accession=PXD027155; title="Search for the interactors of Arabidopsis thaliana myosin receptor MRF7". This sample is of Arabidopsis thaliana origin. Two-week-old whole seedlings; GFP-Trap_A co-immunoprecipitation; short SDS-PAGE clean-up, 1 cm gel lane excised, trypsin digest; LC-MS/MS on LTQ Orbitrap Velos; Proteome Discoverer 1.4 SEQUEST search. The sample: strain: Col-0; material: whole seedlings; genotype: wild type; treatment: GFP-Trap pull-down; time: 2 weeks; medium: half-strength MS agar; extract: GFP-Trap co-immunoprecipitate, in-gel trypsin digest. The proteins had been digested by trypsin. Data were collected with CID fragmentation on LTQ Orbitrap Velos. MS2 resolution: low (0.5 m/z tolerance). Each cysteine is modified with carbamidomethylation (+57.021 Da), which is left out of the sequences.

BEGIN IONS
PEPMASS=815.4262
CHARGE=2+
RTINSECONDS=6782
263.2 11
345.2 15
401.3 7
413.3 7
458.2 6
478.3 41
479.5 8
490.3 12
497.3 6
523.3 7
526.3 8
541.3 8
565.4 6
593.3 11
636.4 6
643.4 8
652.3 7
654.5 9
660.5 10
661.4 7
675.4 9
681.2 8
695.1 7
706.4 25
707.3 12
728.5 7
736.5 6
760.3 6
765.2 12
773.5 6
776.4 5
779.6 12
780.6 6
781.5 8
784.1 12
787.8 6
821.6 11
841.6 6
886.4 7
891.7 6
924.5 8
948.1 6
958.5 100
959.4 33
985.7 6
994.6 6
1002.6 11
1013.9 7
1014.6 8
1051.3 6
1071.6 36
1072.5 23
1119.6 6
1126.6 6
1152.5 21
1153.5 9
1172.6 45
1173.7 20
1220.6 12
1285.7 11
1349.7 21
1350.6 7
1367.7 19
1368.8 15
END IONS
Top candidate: TGWLTLHDLDGVFR
How sure: very high, 99%
Molecular formula: C75H112N20O21
Monoisotopic mass: 1628.8311 Da
Precursor error: +4.1 ppm
Bonds covered: 10 of 13
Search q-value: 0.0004
Precursor neutral mass: 1628.838 Da
Fragment matches: y4 478.3 | y5 593.3 | y6 706.4 | y7 821.6 | y8 958.5 | y9 1071.6 | y10 1172.6 | y11 1285.7 | y11^2 643.4 | y12^2 736.5 | y13^2 765.2 | b3 345.2 | b4 458.2 | b8 924.5 | b10 1152.5 | b5-H2O 541.3 | b6-H2O 654.5 | a7 781.5 | y6 13C 707.3 | y8 13C 959.4 | y9 13C 1072.5 | b10 13C 1153.5 | y10 13C 1173.7